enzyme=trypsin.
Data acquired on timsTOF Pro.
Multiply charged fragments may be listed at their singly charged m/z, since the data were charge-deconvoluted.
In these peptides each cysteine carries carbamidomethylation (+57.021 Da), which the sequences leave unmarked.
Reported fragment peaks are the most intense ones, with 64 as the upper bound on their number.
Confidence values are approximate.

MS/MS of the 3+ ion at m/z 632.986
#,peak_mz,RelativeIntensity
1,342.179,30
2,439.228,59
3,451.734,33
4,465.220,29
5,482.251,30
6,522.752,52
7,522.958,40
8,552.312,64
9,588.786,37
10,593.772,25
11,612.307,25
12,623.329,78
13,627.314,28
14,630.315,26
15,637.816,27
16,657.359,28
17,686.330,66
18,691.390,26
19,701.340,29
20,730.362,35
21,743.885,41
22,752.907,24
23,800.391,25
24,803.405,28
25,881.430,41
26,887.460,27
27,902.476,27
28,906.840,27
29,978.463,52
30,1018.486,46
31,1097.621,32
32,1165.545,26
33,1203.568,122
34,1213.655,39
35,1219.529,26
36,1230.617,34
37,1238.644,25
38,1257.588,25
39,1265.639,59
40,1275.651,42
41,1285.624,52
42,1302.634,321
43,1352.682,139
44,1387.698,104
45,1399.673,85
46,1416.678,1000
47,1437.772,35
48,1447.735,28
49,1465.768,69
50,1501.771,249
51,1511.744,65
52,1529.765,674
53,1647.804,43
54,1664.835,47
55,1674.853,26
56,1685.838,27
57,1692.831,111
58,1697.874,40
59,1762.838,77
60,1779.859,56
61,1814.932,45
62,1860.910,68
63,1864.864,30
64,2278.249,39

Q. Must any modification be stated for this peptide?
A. Yep: oxidation on M7.

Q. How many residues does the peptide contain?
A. Length: 16 residues.

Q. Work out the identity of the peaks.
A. 637.82 is y11++, 1387.70 is y12, 623.33 is b5, 978.46 is b8, 1203.57 is b10, 1302.63 is b11, 1416.68 is b12, 1529.77 is b13, 1692.83 is b14, 1779.86 is b15, 1257.59 is y11-NH3, 803.41 is y14-H2O++, 593.77 is b10-NH3++, 1238.64 is b11-CH4SO, 1285.62 is b11-NH3, 1352.68 is b12-CH4SO, 1465.77 is b13-CH4SO, 1511.74 is b13-H2O, 1762.84 is b15-NH3, 881.43 is b15-H2O++, 1501.77 is a13, 1664.84 is a14, 627.31 is p-NH3+++, 342.18 is int(QVN), 439.23 is int(PQVN), 552.31 is int(PQVNI)

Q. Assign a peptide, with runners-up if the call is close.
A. WSVHIAM(+15.99)HPQVNIYSV, probability 0.98

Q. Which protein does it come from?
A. Fascin (Fscn1, Q61553), residues 132 to 147.

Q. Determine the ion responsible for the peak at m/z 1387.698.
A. m/z 1387.698 corresponds to y12, i.e. the last 12 residues (IAMHPQVNIYSV), charge 1+.